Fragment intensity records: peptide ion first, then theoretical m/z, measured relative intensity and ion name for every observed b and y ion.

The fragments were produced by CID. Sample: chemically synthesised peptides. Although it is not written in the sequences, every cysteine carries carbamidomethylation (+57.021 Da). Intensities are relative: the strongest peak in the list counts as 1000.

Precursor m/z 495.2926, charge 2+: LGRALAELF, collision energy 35
166.086 | 270 y1 / 279.170 | 200 y2 / 356.211 | 120 b7²⁺ / 398.251 | 130 b4 / 408.213 | 50 y3 / 412.753 | 1000 b8²⁺ / 479.250 | 60 y4 / 511.335 | 70 b5 / 582.372 | 90 b6 / 592.334 | 20 y5
711.415 | 540 b7 / 824.499 | 720 b8

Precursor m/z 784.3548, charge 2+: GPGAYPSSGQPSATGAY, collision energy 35
283.140 | 60 b4 / 310.140 | 40 y3 / 411.187 | 90 y4 / 446.203 | 420 b5 / 482.225 | 50 y5 / 543.256 | 40 b6 / 569.257 | 10 y6 / 630.288 | 130 b7 / 666.309 | 1000 y7 / 717.320 | 180 b8
774.342 | 110 b9 / 794.368 | 20 y8 / 851.389 | 60 y9 / 902.400 | 970 b10 / 938.421 | 90 y10 / 999.453 | 20 b11 / 1086.485 | 90 b12 / 1122.506 | 670 y12 / 1157.522 | 190 b13 / 1258.570 | 120 b14
1285.570 | 150 y13 / 1315.591 | 20 b15 / 1386.628 | 50 b16

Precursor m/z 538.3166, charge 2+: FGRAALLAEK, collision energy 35
276.155 | 115 y2 / 347.193 | 231 y3 / 358.221 | 231 y7²⁺ / 361.198 | 38 b3 / 432.235 | 38 b4 / 460.277 | 192 y4 / 464.782 | 115 y9²⁺ / 503.272 | 192 b5 / 573.361 | 38 y5 / 616.357 | 192 b6
644.398 | 38 y6 / 715.435 | 115 y7 / 729.441 | 500 b7 / 800.478 | 769 b8 / 928.557 | 77 y9 / 929.520 | 1000 b9

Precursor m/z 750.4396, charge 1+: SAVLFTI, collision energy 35
233.150 | 20 y2 / 258.145 | 60 b3 / 371.229 | 190 b4 / 380.218 | 90 y3 / 493.302 | 100 y4 / 518.297 | 800 b5 / 592.370 | 100 y5 / 619.345 | 1000 b6

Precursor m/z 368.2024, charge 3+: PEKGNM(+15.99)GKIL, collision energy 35
132.102 | 263 y1 / 227.103 | 211 b2 / 245.186 | 158 y2 / 289.173 | 53 y5²⁺ / 337.152 | 53 b6²⁺ / 346.194 | 158 y6²⁺ / 355.198 | 105 b3 / 373.281 | 53 y3 / 412.219 | 105 b4 / 429.711 | 790 b8²⁺
430.302 | 737 y4 / 438.752 | 474 y8²⁺ / 486.253 | 1000 b9²⁺ / 503.273 | 842 y9²⁺

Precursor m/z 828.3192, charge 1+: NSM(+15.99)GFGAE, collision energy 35
276.119 | 14 y3 / 349.118 | 81 b3 / 406.139 | 81 b4 / 423.187 | 95 y4 / 480.209 | 297 y5 / 553.208 | 595 b5 / 610.229 | 203 b6 / 627.244 | 595 y6 / 681.266 | 1000 b7 / 714.276 | 257 y7

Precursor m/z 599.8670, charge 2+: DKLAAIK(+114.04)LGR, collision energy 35
175.119 | 50 y1 / 232.140 | 100 y2 / 244.129 | 150 b2 / 345.224 | 230 y3 / 350.727 | 20 y5²⁺ / 357.213 | 230 b3 / 386.245 | 40 y6²⁺ / 428.250 | 220 b4 / 478.306 | 150 y8²⁺ / 484.300 | 100 b8²⁺
499.287 | 320 b5 / 512.811 | 30 b9²⁺ / 542.353 | 1000 y9²⁺ / 587.362 | 540 y4 / 612.372 | 230 b6 / 700.446 | 520 y5 / 771.484 | 570 y6 / 842.521 | 840 y7 / 854.509 | 170 b7 / 955.605 | 570 y8
967.594 | 140 b8 / 1024.615 | 100 b9

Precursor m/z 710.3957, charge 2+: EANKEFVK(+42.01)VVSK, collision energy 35
234.145 | 30 y2 / 333.213 | 40 y3 / 424.766 | 10 y7²⁺ / 432.282 | 30 y4 / 544.293 | 10 b9²⁺ / 553.334 | 20 y9²⁺ / 572.267 | 20 b5 / 602.387 | 80 y5 / 610.356 | 60 y10²⁺ / 645.874 | 30 y11²⁺
701.456 | 1000 y6 / 818.404 | 30 b7 / 848.524 | 120 y7 / 977.567 | 150 y8 / 988.510 | 20 b8 / 1087.578 | 30 b9 / 1105.662 | 20 y9 / 1186.647 | 40 b10 / 1273.679 | 10 b11